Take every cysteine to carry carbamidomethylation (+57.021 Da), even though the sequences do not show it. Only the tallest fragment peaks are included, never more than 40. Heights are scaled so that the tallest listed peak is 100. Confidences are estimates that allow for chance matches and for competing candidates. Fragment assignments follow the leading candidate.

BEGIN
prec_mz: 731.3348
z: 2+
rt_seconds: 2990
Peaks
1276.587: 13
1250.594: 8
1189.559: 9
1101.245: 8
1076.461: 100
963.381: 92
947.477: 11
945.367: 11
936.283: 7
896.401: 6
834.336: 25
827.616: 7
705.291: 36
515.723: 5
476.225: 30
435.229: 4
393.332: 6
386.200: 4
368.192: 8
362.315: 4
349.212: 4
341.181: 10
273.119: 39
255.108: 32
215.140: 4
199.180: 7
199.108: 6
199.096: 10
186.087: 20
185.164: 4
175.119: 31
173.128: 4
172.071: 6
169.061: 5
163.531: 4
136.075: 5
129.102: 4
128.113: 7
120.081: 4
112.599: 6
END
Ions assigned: y(1) 175.119 | y(3) 476.225 | y(6) 705.291 | y(7) 834.336 | y(8) 963.381 | y(9) 1076.461 | y(10) 1189.559 | y(11) 1276.587 | b(2) 186.087 | b(3) 273.119 | b(4) 386.200 | y(8)-H2O 945.367 | b(2)-NH3 169.061 | b(3)-H2O 255.108 | b(4)-H2O 368.192
Sequences that fit:
1. ANSLIEEGGDWDR (99%)
PTMs: none; Elemental formula: C61H92N18O24; Theoretical neutral mass: 1460.6532 Da; Precursor mass error: +1.3 ppm; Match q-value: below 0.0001; Source protein: 26S proteasome non-ATPase regulatory subunit 6 (G4VGE8); Residues: 166-178

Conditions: The sample material stems from Schistosoma mansoni. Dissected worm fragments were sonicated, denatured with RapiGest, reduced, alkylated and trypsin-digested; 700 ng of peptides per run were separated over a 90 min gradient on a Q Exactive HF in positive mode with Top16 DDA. Proteolysis was carried out with trypsin. Spectra were acquired on Q Exactive HF.